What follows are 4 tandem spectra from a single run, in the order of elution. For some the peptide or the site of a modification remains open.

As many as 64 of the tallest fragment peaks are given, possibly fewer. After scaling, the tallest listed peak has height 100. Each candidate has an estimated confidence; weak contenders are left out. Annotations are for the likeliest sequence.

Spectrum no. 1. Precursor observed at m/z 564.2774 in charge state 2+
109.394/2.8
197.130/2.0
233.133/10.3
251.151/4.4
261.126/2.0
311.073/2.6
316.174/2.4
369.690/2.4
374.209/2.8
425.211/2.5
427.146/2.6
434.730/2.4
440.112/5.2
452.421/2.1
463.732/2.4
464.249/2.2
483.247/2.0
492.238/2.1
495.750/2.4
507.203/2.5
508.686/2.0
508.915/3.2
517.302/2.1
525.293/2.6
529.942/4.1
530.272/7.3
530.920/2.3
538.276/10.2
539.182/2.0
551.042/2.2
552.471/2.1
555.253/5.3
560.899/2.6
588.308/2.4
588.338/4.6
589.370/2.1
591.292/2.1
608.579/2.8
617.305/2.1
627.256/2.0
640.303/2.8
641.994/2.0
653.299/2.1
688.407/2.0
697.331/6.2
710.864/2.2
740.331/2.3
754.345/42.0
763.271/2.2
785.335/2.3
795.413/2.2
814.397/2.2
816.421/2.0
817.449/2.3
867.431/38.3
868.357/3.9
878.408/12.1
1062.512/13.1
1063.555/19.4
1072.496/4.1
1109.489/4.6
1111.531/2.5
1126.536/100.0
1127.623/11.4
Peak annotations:
  425.211 y3 +YSR
  640.303 y6 +GSA
  697.331 y7 +G
  754.345 y8 +G
  867.431 y9 +I
  261.126 b2 +M[Oxidation]I
  374.209 b3 +I
  197.130 b2-CH4SO
  233.133 a2
First choice: M[Oxidation]IIGGGSAYSR
Conf.: toss-up
Close rivals: n/a

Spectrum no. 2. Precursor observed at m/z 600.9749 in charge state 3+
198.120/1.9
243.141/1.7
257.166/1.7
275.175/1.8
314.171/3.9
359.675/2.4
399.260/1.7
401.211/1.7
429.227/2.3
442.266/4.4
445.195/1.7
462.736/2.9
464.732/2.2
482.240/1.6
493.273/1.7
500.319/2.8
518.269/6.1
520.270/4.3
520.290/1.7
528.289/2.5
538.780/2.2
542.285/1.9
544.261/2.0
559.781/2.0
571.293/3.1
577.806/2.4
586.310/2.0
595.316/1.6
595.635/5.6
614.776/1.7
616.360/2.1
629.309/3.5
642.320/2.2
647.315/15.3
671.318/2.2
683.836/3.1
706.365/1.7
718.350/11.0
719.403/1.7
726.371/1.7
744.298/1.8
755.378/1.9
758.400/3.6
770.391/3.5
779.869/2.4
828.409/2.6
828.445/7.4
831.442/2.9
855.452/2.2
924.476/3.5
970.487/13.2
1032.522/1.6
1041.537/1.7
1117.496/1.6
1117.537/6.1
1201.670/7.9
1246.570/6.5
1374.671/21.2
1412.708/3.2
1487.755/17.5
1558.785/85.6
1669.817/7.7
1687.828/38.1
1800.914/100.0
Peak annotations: none made
First choice: no reliable match

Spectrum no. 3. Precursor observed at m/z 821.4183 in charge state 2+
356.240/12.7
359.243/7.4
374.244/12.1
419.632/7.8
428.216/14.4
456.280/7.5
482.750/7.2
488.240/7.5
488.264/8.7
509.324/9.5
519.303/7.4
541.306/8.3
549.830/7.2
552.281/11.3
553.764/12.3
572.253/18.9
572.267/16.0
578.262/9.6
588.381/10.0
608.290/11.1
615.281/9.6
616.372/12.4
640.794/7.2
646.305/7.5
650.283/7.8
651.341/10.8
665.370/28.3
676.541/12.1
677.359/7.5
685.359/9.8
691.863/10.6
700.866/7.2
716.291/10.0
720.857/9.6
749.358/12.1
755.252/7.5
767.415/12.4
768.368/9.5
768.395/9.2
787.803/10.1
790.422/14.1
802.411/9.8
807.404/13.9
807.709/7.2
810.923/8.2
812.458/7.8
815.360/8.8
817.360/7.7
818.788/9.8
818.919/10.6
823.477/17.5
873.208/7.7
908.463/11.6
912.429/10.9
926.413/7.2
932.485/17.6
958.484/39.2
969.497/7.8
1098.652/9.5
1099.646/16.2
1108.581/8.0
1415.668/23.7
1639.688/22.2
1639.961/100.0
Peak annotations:
  359.243 y3 +LAR
  749.358 y6 +DM[Oxidation]Q
  912.429 y7 +Y
  578.262 y9(2+) +EN
  1415.668 y11 +FL
  374.244 b3 +IIF
  616.372 b5 +LE
  588.381 a5
First choice: IIFLENYDM[Oxidation]QLAR
Conf.: very likely
Close rivals: n/a

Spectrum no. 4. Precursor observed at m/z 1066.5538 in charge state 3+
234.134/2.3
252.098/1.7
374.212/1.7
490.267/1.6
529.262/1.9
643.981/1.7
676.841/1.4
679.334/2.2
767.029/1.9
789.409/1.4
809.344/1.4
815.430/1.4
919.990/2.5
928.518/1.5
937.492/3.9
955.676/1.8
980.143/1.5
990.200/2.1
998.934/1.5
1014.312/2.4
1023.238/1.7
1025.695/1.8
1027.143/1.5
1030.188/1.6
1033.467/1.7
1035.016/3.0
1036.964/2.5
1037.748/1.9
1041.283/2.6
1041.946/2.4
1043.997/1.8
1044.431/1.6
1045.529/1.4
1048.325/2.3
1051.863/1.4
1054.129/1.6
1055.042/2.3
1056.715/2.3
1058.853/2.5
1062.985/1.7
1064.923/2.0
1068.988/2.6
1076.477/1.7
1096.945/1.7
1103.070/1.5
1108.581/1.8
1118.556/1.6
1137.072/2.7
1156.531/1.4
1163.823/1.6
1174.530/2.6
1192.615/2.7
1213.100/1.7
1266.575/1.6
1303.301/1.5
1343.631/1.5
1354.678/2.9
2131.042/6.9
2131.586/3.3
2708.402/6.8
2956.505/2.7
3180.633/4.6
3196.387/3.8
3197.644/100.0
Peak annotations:
  2708.402 y24
  1354.678 y24(2+)
  2956.505 y26 +FT
  490.267 b4
  815.430 b7 +PDL
  928.518 b8 +L
  3197.644 precursor
First choice: IQFTPDLLPADVIGTM[Oxidation]IYSQKDEQFIAK
Conf.: toss-up
Close rivals: n/a

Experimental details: Digest: trypsin. Data were collected on timsTOF Pro.